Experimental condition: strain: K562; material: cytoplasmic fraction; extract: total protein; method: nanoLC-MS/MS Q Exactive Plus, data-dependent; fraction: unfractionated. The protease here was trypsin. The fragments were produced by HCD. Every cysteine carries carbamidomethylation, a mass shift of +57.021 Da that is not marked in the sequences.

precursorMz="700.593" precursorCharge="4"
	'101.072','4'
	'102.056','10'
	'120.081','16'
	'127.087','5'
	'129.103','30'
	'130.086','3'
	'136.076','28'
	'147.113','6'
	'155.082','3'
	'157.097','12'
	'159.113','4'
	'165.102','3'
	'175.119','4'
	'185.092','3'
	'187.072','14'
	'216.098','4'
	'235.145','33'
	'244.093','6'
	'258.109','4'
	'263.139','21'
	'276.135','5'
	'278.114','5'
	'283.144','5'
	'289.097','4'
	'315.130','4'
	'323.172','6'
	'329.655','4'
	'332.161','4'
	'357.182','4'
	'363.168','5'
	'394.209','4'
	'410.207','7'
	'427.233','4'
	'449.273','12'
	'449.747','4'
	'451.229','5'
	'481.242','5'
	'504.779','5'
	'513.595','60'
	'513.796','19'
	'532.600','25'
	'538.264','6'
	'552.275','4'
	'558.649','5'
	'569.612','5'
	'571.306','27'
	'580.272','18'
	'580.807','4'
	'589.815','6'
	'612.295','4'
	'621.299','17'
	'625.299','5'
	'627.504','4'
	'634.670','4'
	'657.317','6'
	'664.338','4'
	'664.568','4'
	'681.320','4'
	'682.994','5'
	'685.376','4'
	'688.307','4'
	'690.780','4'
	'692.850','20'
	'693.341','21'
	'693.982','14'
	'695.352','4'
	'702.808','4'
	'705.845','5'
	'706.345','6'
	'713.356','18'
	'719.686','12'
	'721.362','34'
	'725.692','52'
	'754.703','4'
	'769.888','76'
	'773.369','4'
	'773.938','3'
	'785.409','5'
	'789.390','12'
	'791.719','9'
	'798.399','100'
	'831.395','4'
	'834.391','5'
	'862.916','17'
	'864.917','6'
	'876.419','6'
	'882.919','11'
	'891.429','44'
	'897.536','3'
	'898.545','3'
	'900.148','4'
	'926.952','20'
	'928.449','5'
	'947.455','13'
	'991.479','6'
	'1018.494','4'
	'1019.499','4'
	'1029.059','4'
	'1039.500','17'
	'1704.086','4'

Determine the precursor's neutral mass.
2798.343 Da, obtained as 4 × (m/z − 1.00728).

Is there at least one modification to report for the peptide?
No, none to report.

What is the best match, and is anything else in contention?
VYFQSPPGAAGEGPGGADDEGPVRRQGK [almost certain]

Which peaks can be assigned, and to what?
[(147.113, "y1"), (897.536, "y8"), (449.273, "y8^2"), (513.796, "y9^2"), (571.306, "y10^2"), (664.338, "y12^2"), (692.850, "y13^2"), (721.362, "y14^2"), (481.242, "y14^3"), (769.888, "y15^2"), (513.595, "y15^3"), (798.399, "y16^2"), (532.600, "y16^3"), (862.916, "y17^2"), (891.429, "y18^2"), (926.952, "y19^2"), (1039.500, "y22^2"), (693.341, "y22^3"), (725.692, "y23^3"), (754.703, "y24^3"), (263.139, "b2"), (410.207, "b3"), (538.264, "b4"), (625.299, "b5"), (876.419, "b8"), (947.455, "b9"), (1018.494, "b10"), (129.103, "y1-H2O"), (130.086, "y1-NH3"), (789.390, "y16-H2O^2"), (882.919, "y18-NH3^2"), (235.145, "a2"), (127.087, "internal-PG-CO"), (155.082, "internal-PG"), (157.097, "internal-SP-CO"), (185.092, "internal-SP"), (187.072, "internal-GE"), (216.098, "internal-QS"), (244.093, "internal-GEG"), (258.109, "internal-AGE"), (276.135, "internal-FQ"), (315.130, "internal-AGEG"), (323.172, "internal-PPGA"), (363.168, "internal-FQS"), (394.209, "internal-PPGAA"), (451.229, "internal-PPGAAG"), (101.072, "immonium Q"), (102.056, "immonium E"), (120.081, "immonium F"), (136.076, "immonium Y"), (898.545, "y8+i"), (1019.499, "b10+i")]

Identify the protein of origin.
Protein phosphatase 1 regulatory subunit 14B (PPP1R14B, Q96C90), residues 28 to 55.

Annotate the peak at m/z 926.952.
For m/z 926.952, the assignment is y19^2: the last 19 residues (AGEGPGGADDEGPVRRQGK), charge 2+.